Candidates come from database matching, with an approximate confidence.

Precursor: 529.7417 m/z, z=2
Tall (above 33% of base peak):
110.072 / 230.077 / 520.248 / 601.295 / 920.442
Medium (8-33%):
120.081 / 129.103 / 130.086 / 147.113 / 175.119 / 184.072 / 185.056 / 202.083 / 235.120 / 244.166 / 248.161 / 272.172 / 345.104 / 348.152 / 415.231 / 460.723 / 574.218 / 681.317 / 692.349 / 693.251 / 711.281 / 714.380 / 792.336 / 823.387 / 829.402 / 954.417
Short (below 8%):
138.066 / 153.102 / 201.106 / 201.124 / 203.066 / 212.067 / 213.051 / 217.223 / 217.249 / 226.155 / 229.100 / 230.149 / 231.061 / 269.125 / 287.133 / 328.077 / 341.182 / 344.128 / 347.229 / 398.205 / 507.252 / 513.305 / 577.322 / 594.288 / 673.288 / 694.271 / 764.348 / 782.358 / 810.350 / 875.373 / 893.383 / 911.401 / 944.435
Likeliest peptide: NDDIADGNPK (0.99)
Elemental formula: C42H67N13O19
Theoretical neutral mass: 1057.4676 Da
Precursor mass error: +1.2 ppm
Protein match: Plectin (PLEC, Q15149)
Protein positions: 259-268
Taxon: Homo sapiens
Precursor neutral mass: 1057.469 Da
Fragment assignments: y1 (147.113), y2 (244.166), y4 (415.231), y6 (601.295), y7 (714.380), y8 (829.402), y9 (944.435), b2 (230.077), b3 (345.104), y1-H2O (129.103), y1-NH3 (130.086), y2-H2O (226.155), y3-NH3 (341.182), y4-NH3 (398.205), b2-H2O (212.067), b2-NH3 (213.051), b3-NH3 (328.077), a2 (202.083), int(GNP) (269.125)
Probably co-isolated: HPMDTEVTK (2+, m/z 529.25): b2 (235.120), y2 (248.161), y3 (347.229), y5 (577.322), y6 (692.349), b6 (711.281), b7 (810.350), y7 (823.387), b8 (911.401), y8 (920.442)

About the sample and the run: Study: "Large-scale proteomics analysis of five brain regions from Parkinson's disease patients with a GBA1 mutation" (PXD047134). The material is from Homo sapiens. Conditions of this sample: material: brain tissue; clinical group: idiopathic Parkinson's disease. The proteins underwent trypsin digestion. Fragmentation was carried out by HCD, with Q Exactive HF as the instrument.